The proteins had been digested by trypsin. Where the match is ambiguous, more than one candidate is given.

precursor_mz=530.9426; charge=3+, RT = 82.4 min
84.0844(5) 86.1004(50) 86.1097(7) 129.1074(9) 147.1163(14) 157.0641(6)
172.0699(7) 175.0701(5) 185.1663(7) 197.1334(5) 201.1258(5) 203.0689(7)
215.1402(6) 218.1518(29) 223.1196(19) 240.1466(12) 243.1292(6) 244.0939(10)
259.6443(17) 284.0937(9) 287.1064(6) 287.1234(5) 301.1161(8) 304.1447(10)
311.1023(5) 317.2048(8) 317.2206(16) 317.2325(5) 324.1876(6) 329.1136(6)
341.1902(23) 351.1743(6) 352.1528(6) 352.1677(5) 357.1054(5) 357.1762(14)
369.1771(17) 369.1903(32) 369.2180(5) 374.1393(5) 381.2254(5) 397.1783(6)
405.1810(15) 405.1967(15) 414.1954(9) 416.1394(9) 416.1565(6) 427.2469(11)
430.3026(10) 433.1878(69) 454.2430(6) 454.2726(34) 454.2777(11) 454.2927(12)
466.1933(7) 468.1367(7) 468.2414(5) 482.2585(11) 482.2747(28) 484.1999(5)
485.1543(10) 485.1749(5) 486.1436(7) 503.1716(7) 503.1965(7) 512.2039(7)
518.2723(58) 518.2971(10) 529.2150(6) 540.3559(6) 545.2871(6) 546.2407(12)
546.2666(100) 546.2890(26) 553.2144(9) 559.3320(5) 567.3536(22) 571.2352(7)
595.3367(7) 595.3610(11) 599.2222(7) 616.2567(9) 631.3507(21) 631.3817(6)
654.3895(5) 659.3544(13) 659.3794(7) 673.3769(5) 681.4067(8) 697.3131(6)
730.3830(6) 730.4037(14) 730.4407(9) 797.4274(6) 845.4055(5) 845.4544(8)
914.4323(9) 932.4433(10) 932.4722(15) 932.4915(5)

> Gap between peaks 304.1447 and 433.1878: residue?
The difference is 129.0431, which corresponds to glutamate (E), residue mass 129.0426.

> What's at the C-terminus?
Lysine (K)

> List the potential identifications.
M(+15.99)REIISDGNELVAK 0.99

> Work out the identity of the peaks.
201.1258 → y2-17
218.1518 → y2
240.1466 → b2-64
301.1161 → internal-GNE
304.1447 → b2
317.2206 → y3
357.1762 → internal-NEL
369.1903 → b3-64
405.1967 → a3
416.1394 → internal-DGNE
416.1565 → b3-17
430.3026 → y4
433.1878 → b3
482.2747 → b4-64
546.2666 → b4
595.3610 → b5-64
659.3544 → b5
673.3769 → y6
730.4037 → y7
932.4722 → y9

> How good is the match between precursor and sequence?
The error is -1.5 ppm, given a calculated m/z of 530.9434.

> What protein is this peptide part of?
2-oxoglutarate synthase subunit alpha (BIZ48_02815, A0A0K9MSJ2, Helicobacter pylori), residues 1 to 14 (other genes whose proteins hold it: 31).